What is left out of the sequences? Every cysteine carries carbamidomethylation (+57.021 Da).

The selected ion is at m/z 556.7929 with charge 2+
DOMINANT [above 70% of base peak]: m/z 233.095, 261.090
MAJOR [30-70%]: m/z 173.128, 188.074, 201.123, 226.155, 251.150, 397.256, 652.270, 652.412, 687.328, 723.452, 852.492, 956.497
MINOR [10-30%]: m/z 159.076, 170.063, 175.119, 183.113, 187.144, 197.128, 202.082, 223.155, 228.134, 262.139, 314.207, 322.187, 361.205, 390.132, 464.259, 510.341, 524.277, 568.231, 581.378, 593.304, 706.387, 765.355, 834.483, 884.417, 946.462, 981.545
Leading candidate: MEEAAALHLK
ID confidence: high, 99%
Modifications: none | Calculated monoisotopic mass: 1111.5696 Da | Share of listed intensity explained: 46% | Organism: Ruegeria pomeroyi
Assigned peaks: 223.16 = int. LH-CO, 233.10 = a2, 251.15 = int. LH, 261.09 = b2, 322.19 = int. ALH, 390.13 = b3, 397.26 = y3, 510.34 = y4, 581.38 = y5, 652.41 = y6, 723.45 = y7, 834.48 = y8-H2O, 852.49 = y8, 981.55 = y9

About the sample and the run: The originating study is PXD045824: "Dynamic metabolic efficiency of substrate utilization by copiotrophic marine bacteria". Organisms in this study: Alteromonas macleodii and Ruegeria pomeroyi DSS-3. Protein cleavage by trypsin. Acquisition was done on Orbitrap Fusion.